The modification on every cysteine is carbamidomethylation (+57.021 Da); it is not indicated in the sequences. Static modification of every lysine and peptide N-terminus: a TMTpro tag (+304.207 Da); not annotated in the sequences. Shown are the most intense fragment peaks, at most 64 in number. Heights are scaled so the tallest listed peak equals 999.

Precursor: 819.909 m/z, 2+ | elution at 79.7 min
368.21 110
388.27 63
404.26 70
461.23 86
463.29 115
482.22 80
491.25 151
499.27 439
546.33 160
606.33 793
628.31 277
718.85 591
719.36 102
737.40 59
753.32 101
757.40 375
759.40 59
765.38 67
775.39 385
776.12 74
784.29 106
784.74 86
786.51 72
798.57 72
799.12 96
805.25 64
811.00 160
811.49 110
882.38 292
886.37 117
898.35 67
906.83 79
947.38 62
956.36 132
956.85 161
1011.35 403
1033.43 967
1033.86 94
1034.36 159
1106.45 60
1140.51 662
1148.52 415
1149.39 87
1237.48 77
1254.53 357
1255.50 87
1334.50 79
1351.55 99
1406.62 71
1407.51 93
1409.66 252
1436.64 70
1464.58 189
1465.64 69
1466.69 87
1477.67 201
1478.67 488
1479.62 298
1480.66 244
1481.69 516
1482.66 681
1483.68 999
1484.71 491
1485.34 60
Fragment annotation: y3-NH3 368.21; a1 463.29; y4-NH3 482.22; b1 491.25; y4 499.27; b2 606.33; y5 628.31; b3 753.32; y6 757.40; prec-H2O++ 811.00; b4 882.38; y7 886.37; b5 1011.35; y8 1033.43; b6 1140.51; y9 1148.52; y9 M+1 1149.39; b7-NH3 1237.48; b7 1254.53; b7 M+1 1255.50; b8-NH3 1334.50; b8 1351.55; a9 1436.64; b9 1464.58; b9 M+1 1465.64
Putative peptide: WDFEEENPLR
Conf.: 99%
Modifications: only the fixed ones
Observed mass: 1637.803 Da
Stretches of unproven order: none

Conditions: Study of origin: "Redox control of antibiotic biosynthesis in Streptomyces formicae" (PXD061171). The sample derives from Streptomyces formicae. The sample: material: whole-cell biomass; medium: SFM agar; time: 5 days growth. Digestion: trypsin. Mass spectrometer: Orbitrap Eclipse. Fragmentation method: CID. The fragment scans are low resolution (about ±0.5 m/z).